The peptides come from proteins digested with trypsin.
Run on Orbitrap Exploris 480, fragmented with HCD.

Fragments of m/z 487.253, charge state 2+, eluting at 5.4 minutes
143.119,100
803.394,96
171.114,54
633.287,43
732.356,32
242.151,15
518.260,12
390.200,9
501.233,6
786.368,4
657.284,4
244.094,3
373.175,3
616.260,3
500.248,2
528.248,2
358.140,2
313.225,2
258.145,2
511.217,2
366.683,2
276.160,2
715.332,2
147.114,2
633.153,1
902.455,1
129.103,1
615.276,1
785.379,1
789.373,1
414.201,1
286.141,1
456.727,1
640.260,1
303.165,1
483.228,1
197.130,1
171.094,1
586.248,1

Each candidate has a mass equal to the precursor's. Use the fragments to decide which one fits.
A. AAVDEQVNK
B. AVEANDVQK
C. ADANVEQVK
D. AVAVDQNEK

Answer: D (AVAVDQNEK). Compare the matched b and y ions: 5 for A, 4 for B, 2 for C and 11 for D.

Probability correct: 99%
Fragment assignments: {"129.103": "y1-H2O", "143.119": "a2", "147.114": "y1", "171.114": "b2", "242.151": "b3", "244.094": "internal DQ", "258.145": "y2-H2O", "276.160": "y2", "286.141": "internal AVD", "358.140": "internal DQN", "366.683": "y6^2", "373.175": "y3-NH3", "390.200": "y3", "414.201": "internal AVDQ", "500.248": "y4-H2O", "501.233": "y4-NH3", "518.260": "y4", "615.276": "y5-H2O", "616.260": "y5-NH3", "633.287": "y5", "715.332": "y6-NH3", "732.356": "y6", "785.379": "y7-H2O", "786.368": "y7-NH3", "803.394": "y7", "902.455": "y8"}